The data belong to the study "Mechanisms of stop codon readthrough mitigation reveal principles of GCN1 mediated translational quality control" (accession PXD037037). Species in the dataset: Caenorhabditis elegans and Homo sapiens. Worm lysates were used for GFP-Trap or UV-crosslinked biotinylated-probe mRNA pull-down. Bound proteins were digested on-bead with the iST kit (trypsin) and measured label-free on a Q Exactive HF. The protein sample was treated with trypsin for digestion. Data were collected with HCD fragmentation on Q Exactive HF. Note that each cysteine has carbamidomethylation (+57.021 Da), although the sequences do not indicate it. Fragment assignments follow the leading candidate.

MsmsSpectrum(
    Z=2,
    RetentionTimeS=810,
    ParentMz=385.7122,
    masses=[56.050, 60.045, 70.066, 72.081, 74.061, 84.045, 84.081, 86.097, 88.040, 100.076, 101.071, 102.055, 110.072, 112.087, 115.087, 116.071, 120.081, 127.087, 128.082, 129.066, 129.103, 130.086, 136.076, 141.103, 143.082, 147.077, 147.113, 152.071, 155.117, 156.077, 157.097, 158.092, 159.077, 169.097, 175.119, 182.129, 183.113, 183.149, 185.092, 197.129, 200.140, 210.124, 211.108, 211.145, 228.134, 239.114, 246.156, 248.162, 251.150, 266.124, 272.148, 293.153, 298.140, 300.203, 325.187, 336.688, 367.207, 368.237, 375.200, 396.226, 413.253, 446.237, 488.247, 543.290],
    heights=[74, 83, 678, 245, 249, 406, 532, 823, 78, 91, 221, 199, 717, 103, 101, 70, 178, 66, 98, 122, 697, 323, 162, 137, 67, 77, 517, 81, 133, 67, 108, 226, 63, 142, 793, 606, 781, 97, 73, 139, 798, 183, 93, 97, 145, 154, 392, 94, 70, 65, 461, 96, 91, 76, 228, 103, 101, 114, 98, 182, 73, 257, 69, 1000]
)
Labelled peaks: [(175.119, "y1"), (246.156, "y2"), (375.200, "y3"), (446.237, "y4"), (543.290, "y5"), (272.148, "y5++"), (228.134, "b2"), (325.187, "b3"), (396.226, "b4"), (158.092, "y1-NH3"), (210.124, "b2-H2O"), (211.108, "b2-NH3"), (101.071, "a1"), (200.140, "a2"), (298.140, "internal PAE"), (70.066, "imm(P)"), (72.081, "imm(V)"), (84.045, "imm(E-H2O)"), (102.055, "imm(E)"), (112.087, "imm(R-NH3)")]
What it could be:
1) QVPAEAR (95%)
Molecular formula: C32H55N11O11 | Theoretical neutral mass: 769.4083 Da | Precursor mass error: +2.1 ppm | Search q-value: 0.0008 | Protein: Pumilio domain-containing protein 12 (puf-12, Q09622) | Residues: 638-644 | Protein's organism: Caenorhabditis elegans | Residues whose order the peaks leave open: Q1-V2